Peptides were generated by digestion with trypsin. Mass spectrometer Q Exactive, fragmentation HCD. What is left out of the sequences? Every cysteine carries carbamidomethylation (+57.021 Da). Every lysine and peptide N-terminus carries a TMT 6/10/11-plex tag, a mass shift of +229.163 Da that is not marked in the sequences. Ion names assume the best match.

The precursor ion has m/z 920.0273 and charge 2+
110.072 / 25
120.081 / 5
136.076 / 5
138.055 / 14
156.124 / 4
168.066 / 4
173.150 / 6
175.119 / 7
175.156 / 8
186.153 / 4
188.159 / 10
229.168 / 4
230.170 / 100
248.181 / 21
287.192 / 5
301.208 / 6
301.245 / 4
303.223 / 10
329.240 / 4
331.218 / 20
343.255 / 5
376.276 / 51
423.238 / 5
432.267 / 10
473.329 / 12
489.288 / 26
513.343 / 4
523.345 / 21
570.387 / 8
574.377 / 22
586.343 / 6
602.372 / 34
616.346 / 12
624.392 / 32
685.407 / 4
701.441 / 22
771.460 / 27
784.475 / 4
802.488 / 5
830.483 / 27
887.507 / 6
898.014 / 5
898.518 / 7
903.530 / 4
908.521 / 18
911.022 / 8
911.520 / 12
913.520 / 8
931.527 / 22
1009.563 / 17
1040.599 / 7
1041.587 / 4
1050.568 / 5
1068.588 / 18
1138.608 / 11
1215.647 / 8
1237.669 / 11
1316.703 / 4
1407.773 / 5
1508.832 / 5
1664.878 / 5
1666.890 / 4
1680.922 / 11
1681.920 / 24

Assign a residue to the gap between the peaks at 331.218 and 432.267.
The observed gap, 101.049, agrees with the residue mass of threonine (T), 101.048.

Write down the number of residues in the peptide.
Peptide length = 12 residues.

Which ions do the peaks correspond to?
376.276	y1 +K
523.345	y2 +F
624.392	y3 +T
771.460	y4 +F
908.521	y5 +H
1009.563	y6 +T
1138.608	y7 +E
1237.669	y8 +V
1407.773	y10 +GI
1508.832	y11 +T
331.218	b1 +T
432.267	b2 +T
489.288	b3 +G
602.372	b4 +I
701.441	b5 +V
830.483	b6 +E
931.527	b7 +T
1068.588	b8 +H
1215.647	b9 +F
1316.703	b10 +T
913.520	b7-H2O
1050.568	b8-H2O
303.223	a1
574.377	a4
802.488	a6
903.530	a7
1040.599	a8
911.022	parent-H2O++
911.520	parent-NH3++
110.072	H immonium
120.081	F immonium
230.170	cleaved tag

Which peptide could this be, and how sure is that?
- TTGIVETHFTFK [99%]

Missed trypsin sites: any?
Missed cleavages: none.

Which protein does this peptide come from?
Guanine nucleotide-binding protein G(i) subunit alpha-3 (GNAI3, P08754), residues 181 to 192 (not unique: other genes encoding it, 3).